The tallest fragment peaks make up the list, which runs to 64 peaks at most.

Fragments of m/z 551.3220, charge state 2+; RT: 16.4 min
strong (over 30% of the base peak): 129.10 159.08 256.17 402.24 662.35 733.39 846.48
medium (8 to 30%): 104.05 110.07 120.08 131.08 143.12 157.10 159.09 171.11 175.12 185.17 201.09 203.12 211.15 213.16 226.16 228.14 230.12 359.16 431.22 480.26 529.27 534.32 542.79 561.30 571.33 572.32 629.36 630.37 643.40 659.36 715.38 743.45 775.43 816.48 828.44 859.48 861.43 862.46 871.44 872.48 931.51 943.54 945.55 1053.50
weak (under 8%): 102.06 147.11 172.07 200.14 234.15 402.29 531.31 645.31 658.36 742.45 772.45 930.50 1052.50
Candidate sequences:
1. GVVIATGETVR (prob. 0.99)
Matched intensity: 36%
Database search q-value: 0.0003
Order taken from the database: G1-V2, G7-T9
Assigned peaks:
102.06 imm(E)
129.10 a2
157.10 b2
175.12 y1
256.17 b3
561.30 y5
645.31 y6-NH3
662.35 y6
715.38 y7-H2O
733.39 y7
828.44 b9
846.48 y8
945.55 y9
Apparently also in the isolation window: TGAEINIPASK (2+, m/z 550.81): y1 147.11, b2 159.08, b3 230.12, y2 234.15, b4 359.16, y4 402.24, y6 629.36, y7 742.45

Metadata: Sample details: material: cells; genotype: wild type; treatment: electron donor: ethanol; dose: 20 mM; medium: sulfate basal medium with cobalt and vitamin B12; time: mid-exponential phase. Cleaved with trypsin. Fragmentation by HCD; spectra measured on Orbitrap Exploris 480.